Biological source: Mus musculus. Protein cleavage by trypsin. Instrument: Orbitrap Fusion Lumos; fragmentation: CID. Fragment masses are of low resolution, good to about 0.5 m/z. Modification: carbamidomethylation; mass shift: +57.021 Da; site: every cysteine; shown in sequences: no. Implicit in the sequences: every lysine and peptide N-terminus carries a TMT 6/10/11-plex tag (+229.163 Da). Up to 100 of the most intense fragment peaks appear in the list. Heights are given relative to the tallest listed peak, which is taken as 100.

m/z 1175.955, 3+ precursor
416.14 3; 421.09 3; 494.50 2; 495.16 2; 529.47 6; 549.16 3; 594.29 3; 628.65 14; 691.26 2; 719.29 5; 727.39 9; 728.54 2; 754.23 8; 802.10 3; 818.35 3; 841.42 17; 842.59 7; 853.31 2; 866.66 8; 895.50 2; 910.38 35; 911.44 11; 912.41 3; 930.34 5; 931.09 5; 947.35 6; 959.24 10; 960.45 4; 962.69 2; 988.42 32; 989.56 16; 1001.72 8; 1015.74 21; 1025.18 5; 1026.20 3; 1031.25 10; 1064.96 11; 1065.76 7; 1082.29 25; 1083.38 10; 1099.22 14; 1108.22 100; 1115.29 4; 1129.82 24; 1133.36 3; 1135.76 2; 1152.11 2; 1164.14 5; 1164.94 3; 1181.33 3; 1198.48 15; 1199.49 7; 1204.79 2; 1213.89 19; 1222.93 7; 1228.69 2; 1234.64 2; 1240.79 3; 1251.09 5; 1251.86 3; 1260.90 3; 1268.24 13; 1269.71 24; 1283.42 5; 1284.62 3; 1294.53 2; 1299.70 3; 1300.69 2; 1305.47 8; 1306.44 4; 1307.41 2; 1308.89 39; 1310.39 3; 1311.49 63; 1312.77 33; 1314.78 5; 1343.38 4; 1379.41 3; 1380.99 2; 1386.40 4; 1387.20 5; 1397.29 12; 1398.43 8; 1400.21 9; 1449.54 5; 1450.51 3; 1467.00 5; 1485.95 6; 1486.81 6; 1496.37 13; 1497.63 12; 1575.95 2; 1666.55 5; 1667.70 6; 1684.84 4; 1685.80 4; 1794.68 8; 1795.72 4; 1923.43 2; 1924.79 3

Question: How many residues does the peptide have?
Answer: 30 residues in total.

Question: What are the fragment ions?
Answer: [(594.29, "y3 +SMK"), (754.23, "y4 +C"), (853.31, "y5 +V"), (910.38, "y6 +G"), (1025.18, "y7 +D"), (1082.29, "y8 +G"), (1181.33, "y9 +V"), (1268.24, "y10 +S"), (1397.29, "y11 +E"), (1496.37, "y12 +V"), (1666.55, "y14 +GI"), (1794.68, "y16 +GA"), (1031.25, "y18^2 +HE"), (1108.22, "y20^2 +PG"), (1269.71, "y23^2 +PLI"), (1400.21, "y25^2 +NF"), (1449.54, "y26^2 +V"), (416.14, "b2 +GE"), (727.39, "b5 +LVV"), (841.42, "b6 +N"), (988.42, "b7 +F"), (1198.48, "b9 +PL"), (1311.49, "b10 +I"), (930.34, "b16^2"), (959.24, "b17^2 +G"), (1015.74, "b18^2 +I"), (1064.96, "b19^2 +V"), (1129.82, "b20^2 +E"), (1251.09, "b23^2 +SVG"), (1308.89, "b24^2 +D"), (1379.41, "y11-H2O"), (1294.53, "b10-NH3"), (1099.22, "y20-H2O^2 or y20-NH3^2"), (1213.89, "b22-H2O^2 or b22-NH3^2"), (728.54, "b5 iso1"), (842.59, "b6 iso1"), (911.44, "y6 iso1"), (989.56, "b7 iso1"), (1026.20, "y7 iso1"), (1083.38, "y8 iso1"), (1199.49, "b9 iso1"), (1398.43, "y11 iso1"), (1667.70, "y14 iso1"), (1795.72, "y16 iso1")]

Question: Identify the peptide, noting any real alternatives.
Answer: GELVVNFPLIPGHEGAGIVESVGDGVCSMK
How sure: very high
Other candidates: none

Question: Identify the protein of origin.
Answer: Alcohol dehydrogenase 6A (class V) (Adh6a, E9Q5Z6), residues 56 to 85.

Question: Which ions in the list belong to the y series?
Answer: y3, y4, y5, y6, y7, y8, y9, y10, y11, y12, y14, y16, y18, y20, y23, y25 and y26.